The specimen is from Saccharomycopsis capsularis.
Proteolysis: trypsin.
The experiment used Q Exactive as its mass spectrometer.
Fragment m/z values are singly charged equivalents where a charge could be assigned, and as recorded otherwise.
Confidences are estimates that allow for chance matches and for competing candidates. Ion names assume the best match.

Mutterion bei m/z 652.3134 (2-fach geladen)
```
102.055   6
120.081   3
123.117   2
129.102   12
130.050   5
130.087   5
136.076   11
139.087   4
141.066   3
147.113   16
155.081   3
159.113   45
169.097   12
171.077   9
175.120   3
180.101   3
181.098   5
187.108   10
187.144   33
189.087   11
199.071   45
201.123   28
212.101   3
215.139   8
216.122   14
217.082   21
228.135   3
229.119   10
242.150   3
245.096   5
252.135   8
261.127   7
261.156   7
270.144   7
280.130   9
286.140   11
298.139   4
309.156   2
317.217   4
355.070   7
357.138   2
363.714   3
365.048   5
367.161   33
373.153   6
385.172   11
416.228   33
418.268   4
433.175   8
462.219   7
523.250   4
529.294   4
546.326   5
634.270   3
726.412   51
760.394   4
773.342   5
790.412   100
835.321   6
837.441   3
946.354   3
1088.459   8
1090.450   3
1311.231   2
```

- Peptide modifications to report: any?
  Affirmative: cyclisation to pyroglutamate on the N-terminus and oxidation on M7.

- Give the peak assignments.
  y7	790.412
y7-64	726.412
b2	199.071
b4-18	367.161
y1	147.113
y1-18	129.102
b4	385.172
b3-18	280.130
a2	171.077
a3	270.144
internal PM[Oxidation]Q	373.153
imm(E)	102.055
y1-17	130.087
y5	546.326
b3	298.139
y4	418.268
y3	317.217
y5-17	529.294

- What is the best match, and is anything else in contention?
  [Gln->pyro-Glu]-QSVSEPM[Oxidation]QTGLK [high, 99%]

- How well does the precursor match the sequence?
  By calculation the m/z is 652.3136, which means an error of -0.2 ppm.

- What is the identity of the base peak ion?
  The identity of the m/z 790.412 peak is y7: the last 7 residues (PMQTGLK), charge 1+.

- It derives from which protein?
  ATP synthase subunit alpha (DASC09_000490, A0AAV5QDC8, Saccharomycopsis crataegensis), residues 180 to 191.